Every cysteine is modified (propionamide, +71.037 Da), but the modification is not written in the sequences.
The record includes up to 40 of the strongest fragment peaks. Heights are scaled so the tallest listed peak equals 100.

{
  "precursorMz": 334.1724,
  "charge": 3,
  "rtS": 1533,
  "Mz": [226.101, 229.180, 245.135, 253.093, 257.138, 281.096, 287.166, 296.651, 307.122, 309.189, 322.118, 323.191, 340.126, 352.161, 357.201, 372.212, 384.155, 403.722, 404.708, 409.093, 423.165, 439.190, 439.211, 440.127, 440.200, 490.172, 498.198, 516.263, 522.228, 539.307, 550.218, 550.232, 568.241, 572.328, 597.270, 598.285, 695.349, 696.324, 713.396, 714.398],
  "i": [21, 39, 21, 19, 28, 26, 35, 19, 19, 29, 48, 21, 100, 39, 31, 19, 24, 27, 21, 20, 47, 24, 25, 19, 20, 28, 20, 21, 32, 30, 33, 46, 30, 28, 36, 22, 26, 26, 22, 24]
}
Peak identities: none made
What it could be: unassigned

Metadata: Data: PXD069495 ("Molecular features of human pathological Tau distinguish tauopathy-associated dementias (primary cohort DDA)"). The origin of the sample is Homo sapiens. Experimental condition: material: cerebral cortex; clinical group: Alzheimer disease; extract: sarkosyl-insoluble fraction. Protease: trypsin. The data come from timsTOF Pro.